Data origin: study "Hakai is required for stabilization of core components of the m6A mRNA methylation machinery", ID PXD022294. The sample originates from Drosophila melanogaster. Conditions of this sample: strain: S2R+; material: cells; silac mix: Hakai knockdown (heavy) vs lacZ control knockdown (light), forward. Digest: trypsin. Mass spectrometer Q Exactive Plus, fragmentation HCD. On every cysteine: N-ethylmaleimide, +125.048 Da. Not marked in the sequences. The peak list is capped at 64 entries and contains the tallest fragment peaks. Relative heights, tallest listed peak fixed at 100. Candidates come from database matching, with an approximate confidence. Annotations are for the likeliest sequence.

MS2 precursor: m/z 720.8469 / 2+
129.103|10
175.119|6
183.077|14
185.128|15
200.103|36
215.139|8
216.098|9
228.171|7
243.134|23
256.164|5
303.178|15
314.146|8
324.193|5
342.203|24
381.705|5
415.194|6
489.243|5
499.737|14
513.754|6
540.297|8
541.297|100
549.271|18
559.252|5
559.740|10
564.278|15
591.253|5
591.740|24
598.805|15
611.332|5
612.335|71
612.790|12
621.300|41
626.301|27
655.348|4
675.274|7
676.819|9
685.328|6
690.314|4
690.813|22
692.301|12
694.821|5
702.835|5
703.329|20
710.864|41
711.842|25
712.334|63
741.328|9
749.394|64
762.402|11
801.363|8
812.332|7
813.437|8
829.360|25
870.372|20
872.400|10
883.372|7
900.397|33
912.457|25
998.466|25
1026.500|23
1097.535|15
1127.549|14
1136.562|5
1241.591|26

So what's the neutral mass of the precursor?
M = (m/z − 1.00728) × 2 = 1439.679 Da.

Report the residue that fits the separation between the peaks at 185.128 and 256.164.
Gap: 71.036 | Match: alanine (A) | Residue mass: 71.037

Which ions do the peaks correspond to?
b2-17 183.077, y1 185.128, b2 200.103, internal NT 216.098, y2 256.164, b3 314.146, b4 415.194, y9(2+) 513.754, y5 541.297, y10(2+) 564.278, y6 612.335, y11-17(2+) 612.790, y11(2+) 621.300, b6-17 675.274, y12-17(2+) 676.819, y12(2+) 685.328, b6 692.301, parent-18(2+) 711.842, parent-17(2+) 712.334, y7 749.394, a7 801.363, b7-17 812.332, b7 829.360, a8 872.400, b8-17 883.372, b8 900.397, y8 912.457, y9 1026.500, y10 1127.549, y11 1241.591

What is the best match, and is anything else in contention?
AQNTNYHAPTSAR[Label:13C(6)15N(4)], 99%

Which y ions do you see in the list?
y1, y2, y5, y6, y7, y8, y9, y10, y11 and y12.

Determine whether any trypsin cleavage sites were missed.
Zero.

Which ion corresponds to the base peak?
m/z 541.297, ion y5, the last 5 residues (PTSAR), charge 1+.

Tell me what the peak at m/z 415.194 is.
m/z 415.194 is assigned as b4, that is, the first 4 residues (AQNT), charge 1+.